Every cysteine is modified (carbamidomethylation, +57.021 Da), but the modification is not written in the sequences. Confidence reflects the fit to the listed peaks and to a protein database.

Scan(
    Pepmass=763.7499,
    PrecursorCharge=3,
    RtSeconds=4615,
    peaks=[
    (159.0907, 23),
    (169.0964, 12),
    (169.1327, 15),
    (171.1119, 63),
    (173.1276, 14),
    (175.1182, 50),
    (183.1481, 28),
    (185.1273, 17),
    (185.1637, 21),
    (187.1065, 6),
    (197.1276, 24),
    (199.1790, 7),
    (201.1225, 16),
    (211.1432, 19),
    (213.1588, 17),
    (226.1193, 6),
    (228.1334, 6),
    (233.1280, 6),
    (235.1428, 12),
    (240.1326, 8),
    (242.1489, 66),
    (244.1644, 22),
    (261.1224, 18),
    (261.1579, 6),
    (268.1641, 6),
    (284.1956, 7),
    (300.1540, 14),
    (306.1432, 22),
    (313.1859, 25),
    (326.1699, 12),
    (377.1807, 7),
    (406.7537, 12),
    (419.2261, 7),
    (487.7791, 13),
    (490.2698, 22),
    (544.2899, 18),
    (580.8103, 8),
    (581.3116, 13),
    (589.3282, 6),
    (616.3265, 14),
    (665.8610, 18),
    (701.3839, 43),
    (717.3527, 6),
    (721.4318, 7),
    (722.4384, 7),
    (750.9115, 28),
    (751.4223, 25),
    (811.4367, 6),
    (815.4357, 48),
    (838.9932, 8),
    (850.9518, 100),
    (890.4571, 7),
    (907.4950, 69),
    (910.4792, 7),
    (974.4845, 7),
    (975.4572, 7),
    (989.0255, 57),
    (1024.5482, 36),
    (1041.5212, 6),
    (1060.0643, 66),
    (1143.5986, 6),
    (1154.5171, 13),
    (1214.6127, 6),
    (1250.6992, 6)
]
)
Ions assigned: y1 = 175.12; y4 = 490.27; y8 2+ = 487.78; y10 2+ = 580.81; y11 2+ = 616.33; y12 2+ = 665.86; y13 2+ = 701.38; y14 2+ = 750.91; y15 2+ = 815.44; y16 2+ = 850.95; y17 2+ = 907.50; y18 2+ = 989.03; y19 2+ = 1024.55; y20 2+ = 1060.06; b2 = 171.11; b3 = 242.15; b4 = 313.19; b6 = 589.33; y11-NH3 = 1214.61; LA internal = 185.13; VAG internal = 228.13; AEV internal = 300.15; AAY internal = 306.14; AAYL internal = 419.23
Putative peptide: AVAAYLAEVAVAGESQLRPFAR (confident)
PTMs: none | Elemental formula: C103H165N29O30 | Monoisotopic mass: 2288.2277 Da | Error: +0.1 ppm | Cleavages seen: 14 of 21 | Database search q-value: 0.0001 | Stretches of unproven order: A1-V2, G13-E14, S15-R18, P19-A21

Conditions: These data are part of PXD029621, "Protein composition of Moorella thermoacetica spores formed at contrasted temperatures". Sample from Moorella thermoacetica ATCC 39073. The sample: strain: ATCC 39073; material: spores; treatment: sporulation at 55 °C; medium: meat liver agar; extract: total spore protein extract. Digestion of the proteins employed trypsin. How were the spectra acquired? On Exactive Plus, using HCD.